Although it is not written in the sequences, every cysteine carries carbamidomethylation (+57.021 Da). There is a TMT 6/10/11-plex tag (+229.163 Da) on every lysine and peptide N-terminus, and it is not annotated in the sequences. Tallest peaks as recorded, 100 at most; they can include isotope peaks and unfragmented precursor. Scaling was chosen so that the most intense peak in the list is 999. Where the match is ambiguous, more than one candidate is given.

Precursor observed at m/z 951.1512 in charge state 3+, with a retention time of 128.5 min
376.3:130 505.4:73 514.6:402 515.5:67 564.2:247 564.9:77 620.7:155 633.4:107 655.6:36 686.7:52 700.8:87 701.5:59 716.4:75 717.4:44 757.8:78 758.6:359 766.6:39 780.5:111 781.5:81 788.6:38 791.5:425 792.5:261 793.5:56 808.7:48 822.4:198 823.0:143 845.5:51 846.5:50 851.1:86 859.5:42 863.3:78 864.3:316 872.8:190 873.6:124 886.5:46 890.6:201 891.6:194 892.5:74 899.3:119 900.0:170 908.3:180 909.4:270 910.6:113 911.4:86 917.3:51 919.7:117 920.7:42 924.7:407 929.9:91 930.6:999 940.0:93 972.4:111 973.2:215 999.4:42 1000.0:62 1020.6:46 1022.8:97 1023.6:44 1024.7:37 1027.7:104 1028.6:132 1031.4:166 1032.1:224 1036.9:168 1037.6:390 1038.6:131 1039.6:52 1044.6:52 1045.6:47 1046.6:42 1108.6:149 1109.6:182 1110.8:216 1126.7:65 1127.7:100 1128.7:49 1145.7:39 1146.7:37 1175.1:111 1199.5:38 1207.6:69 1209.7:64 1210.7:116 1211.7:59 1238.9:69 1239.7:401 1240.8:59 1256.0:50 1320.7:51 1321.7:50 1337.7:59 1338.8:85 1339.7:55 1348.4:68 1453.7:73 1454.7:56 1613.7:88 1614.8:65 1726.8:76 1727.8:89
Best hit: LLGYDVHVLCDQTAQEM[Oxidation]QEK
Confidence in the match: almost certain, 99%
PTMs: oxidation on M17; Precursor mass error: +0.7 ppm; From protein: Caspase-2 (CASP2, P42575); Organism: Homo sapiens; Precursor neutral mass: 2850.432 Da
Fragment ions: 376.3 [y1], 505.4 [y2], 633.4 [y3], 780.5 [y4], 909.4 [y5], 1037.6 [y6], 1108.6 [y7], 1209.7 [y8], 1337.7 [y9], 1031.4 [y15++], 791.5 [b5], 890.6 [b6], 1027.7 [b7], 514.6 [b7++], 1126.7 [b8], 564.2 [b8++], 1239.7 [b9], 620.7 [b9++], 700.8 [b10++], 822.4 [b12++], 872.8 [b13++], 908.3 [b14++], 1036.9 [b16++], 1020.6 [y6-NH3], 1320.7 [y9-NH3], 972.4 [b15++ or y14-H2O++], 792.5 [b5 13C], 910.6 [y5 13C], 1038.6 [y6 13C], 1240.8 [b9 13C], 1321.7 [y9-NH3 13C]

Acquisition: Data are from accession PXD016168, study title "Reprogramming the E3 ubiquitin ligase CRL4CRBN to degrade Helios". Source species: Homo sapiens. The sample: run type: fraction series; strain: Jurkat; material: cells; health: T-cell acute lymphoblastic leukemia cell line; time: 4 hours; tmt channels: vehicle (DMSO) x3, ALV1 1 µM, ALV2 1 µM; fraction: 22. The enzyme used for digestion was trypsin. Instrument: Orbitrap Fusion Lumos, CID. Low-resolution MS/MS; allow 0.5 m/z on fragment masses.